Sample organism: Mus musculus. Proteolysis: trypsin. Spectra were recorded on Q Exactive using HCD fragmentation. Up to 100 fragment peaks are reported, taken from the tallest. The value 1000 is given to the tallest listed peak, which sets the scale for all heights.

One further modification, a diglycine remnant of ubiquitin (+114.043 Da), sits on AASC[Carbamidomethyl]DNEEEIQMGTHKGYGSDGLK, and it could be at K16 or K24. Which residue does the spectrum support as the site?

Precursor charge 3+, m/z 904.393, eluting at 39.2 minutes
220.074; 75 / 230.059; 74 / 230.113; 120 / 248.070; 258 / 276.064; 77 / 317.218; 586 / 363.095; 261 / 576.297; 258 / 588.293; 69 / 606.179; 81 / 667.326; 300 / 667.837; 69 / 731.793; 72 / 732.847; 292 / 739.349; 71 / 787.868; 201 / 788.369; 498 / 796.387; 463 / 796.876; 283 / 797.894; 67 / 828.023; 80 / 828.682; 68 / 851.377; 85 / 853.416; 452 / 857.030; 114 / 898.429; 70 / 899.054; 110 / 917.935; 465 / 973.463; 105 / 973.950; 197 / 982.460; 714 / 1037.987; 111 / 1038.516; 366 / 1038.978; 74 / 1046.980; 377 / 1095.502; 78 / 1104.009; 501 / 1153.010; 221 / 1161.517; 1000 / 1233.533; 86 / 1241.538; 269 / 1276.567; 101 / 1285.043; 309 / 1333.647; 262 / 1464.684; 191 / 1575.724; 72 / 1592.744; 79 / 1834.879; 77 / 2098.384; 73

So it is K16: AASC[Carbamidomethyl]DNEEEIQMGTHK[GG]GYGSDGLK. There is a fit between y3 at 317.218, y6 at 576.297 and y8 at 796.387 and K16, and none between y3 at 317.218, y6 at 576.297 and y8 at 796.387 and K24.

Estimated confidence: very high
Fragment matches:
* 317.218 = y3
* 576.297 = y6
* 796.387 = y8
* 1038.516 = y9
* 588.293 = y10²⁺
* 1333.647 = y12
* 667.326 = y12²⁺
* 1464.684 = y13
* 732.847 = y13²⁺
* 1592.744 = y14
* 796.876 = y14²⁺
* 853.416 = y15²⁺
* 1834.879 = y16
* 917.935 = y16²⁺
* 982.460 = y17²⁺
* 1046.980 = y18²⁺
* 1104.009 = y19²⁺
* 1161.517 = y20²⁺
* 1241.538 = y21²⁺
* 828.023 = y21³⁺
* 1285.043 = y22²⁺
* 857.030 = y22³⁺
* 230.113 = b3
* 1575.724 = y14-NH3
* 787.868 = y14-H2O²⁺
* 788.369 = y14-NH3²⁺
* 973.463 = y17-H2O²⁺
* 973.950 = y17-NH3²⁺
* 1037.987 = y18-H2O²⁺
* 1095.502 = y19-NH3²⁺
* 1153.010 = y20-NH3²⁺
* 220.074 = internal-SC[Carbamidomethyl]-CO
* 230.059 = internal-SC[Carbamidomethyl]-H2O
* 248.070 = internal-SC[Carbamidomethyl]
* 276.064 = internal-C[Carbamidomethyl]D
* 363.095 = internal-SC[Carbamidomethyl]D